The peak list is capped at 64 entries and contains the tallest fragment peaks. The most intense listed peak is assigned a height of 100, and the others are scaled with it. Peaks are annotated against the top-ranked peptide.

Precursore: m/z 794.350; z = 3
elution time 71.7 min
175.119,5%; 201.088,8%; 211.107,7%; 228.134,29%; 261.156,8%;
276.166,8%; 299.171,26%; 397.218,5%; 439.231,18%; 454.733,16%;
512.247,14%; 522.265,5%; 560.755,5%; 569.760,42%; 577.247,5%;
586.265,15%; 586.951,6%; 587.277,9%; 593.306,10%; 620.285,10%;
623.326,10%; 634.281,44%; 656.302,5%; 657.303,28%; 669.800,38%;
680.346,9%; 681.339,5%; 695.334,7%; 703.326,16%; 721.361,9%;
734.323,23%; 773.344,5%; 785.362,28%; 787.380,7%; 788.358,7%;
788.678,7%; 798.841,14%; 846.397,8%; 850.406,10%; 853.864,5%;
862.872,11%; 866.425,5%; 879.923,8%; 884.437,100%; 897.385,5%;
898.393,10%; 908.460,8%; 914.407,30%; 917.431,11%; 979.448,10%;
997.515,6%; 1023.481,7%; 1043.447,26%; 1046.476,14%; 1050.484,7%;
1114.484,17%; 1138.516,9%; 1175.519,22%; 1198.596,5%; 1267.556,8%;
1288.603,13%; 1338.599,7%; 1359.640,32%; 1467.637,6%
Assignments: y_1 +R at 175.119, y_2 +T at 276.166, y_3 +Y at 439.231, y_4 +M(+15.99) at 586.265, y_5 +A at 657.303, y_6 +Q at 785.362, y_7 +E at 914.407, y_8 +E at 1043.447, y_9 +A at 1114.484, b_5 at 623.326, b_6 +G at 680.346, b_7^2 +L at 397.218, b_8 +D at 908.460, b_8^2 at 454.733, b_9 +D at 1023.481, b_9^2 at 512.247, b_10 +D at 1138.516, b_10^2 at 569.760, b_11 +E at 1267.556, b_11^2 at 634.281, b_12 +A at 1338.599, b_12^2 at 669.800, b_13 +E at 1467.637, b_13^2 at 734.323, b_14^2 +E at 798.841, b_15^2 +Q at 862.872, b_16^2 +A at 898.393, y_4-CH4SO at 522.265, y_5-CH4SO at 593.306, y_6-CH4SO at 721.361, y_7-CH4SO at 850.406, y_7-NH3 at 897.385, y_8-CH4SO at 979.448, y_9-CH4SO at 1050.484, b_10-H2O^2 at 560.755, b_15-H2O^2 at 853.864, parent-NH3^3 at 788.678, int EA at 201.088
Best hit: HRESLGLDDDEAEEQAM(+15.99)YTR
Est. probability: 99%
Other contenders: nothing close
Mods: oxidation on M17 | Monoisotopic mass: 2380.0237 Da | Bond coverage: 15 of 19 | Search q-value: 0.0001 | Taxon: Saccharomyces cerevisiae | Precursor neutral mass: 2380.028 Da | Order not shown by the fragments: H1-L5
Looks chimeric with: VQALEEANNDLENK (2+), giving b_2 at 228.134, y_2 at 261.156, b_3 at 299.171, y_7 at 846.397, y_8 at 917.431, y_9 at 1046.476, y_10 at 1175.519, y_11 at 1288.603, y_12 at 1359.640

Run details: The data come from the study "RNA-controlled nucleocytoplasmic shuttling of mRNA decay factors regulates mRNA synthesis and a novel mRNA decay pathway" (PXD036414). The sample was prepared from Saccharomyces cerevisiae. Sample details: treatment: anti-FLAG pull-down (bait Xrn1-FLAG); extract: SDS-PAGE in-gel tryptic digest. Protein cleavage by trypsin. Peptides were fragmented with HCD and the spectra were recorded on Q Exactive.